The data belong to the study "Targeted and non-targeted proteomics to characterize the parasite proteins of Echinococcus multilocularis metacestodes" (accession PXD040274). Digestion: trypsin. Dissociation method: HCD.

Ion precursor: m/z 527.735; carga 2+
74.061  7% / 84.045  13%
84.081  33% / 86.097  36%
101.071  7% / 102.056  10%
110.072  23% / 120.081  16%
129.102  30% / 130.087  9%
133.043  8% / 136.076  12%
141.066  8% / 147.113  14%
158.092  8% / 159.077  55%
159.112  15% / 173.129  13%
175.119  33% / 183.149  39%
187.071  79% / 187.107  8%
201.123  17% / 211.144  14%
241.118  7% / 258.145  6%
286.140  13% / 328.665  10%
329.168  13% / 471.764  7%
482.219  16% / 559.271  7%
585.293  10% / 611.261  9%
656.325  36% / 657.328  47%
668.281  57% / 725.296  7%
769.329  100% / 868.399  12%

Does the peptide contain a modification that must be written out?
Yes. To report: carbamidomethylation on C7.

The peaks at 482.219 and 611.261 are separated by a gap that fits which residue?
The separation is 129.042, consistent with glutamate (E) at residue mass 129.043.

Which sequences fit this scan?
DAVTGEC(cam)FR - confident

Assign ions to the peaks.
74.061,T immonium
84.045,E-H2O immonium
102.056,E immonium
120.081,F immonium
133.043,C(cam) immonium
158.092,y1-NH3
159.077,a2
173.129,internal-VT-CO
175.119,y1
187.071,b2
201.123,internal-VT
258.145,a3
286.140,b3
482.219,y3
611.261,y4
668.281,y5
769.329,y6
868.399,y7